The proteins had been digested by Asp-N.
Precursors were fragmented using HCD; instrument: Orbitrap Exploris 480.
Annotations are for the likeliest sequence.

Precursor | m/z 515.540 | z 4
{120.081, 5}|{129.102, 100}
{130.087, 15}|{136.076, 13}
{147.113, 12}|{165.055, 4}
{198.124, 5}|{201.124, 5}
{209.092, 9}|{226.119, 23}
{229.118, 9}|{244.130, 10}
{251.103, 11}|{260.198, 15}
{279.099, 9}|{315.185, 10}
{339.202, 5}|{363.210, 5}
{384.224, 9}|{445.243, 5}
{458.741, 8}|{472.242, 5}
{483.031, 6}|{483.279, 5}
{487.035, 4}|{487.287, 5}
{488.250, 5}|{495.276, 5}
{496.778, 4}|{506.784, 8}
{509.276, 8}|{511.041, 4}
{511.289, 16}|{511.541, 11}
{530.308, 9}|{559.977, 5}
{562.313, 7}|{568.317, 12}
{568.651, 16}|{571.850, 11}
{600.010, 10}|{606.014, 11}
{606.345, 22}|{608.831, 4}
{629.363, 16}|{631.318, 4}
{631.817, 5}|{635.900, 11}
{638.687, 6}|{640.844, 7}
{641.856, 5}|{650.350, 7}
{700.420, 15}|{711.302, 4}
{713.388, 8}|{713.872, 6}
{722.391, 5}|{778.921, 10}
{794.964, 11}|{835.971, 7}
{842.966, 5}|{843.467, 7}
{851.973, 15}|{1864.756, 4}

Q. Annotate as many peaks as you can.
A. y(1) = 147.113, y(2) = 260.198, y(9)++ = 571.850, y(10)++ = 635.900, y(11)++ = 700.420, y(14)++ = 851.973, y(14)+++ = 568.317, y(15)+++ = 606.014, b(2) = 244.130, b(4) = 472.242, y(1)-H2O = 129.102, y(1)-NH3 = 130.087, y(14)-H2O++ = 842.966, y(14)-NH3++ = 843.467, b(2)-H2O = 226.119, b(3)-H2O = 339.202, b(11)-NH3++ = 641.856, prec-H2O++++ = 511.041, prec-NH3++++ = 511.289, prec-NH3++++ iso1 = 511.541, y(14)+++ iso1 = 568.651, y(15)+++ iso1 = 606.345

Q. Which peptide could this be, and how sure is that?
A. DKIDSTEKLRLQDKELK [99%]

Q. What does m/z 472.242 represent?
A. m/z 472.242 = b(4); the first 4 residues (DKID), charge 1+.

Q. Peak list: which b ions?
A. b2 and b4.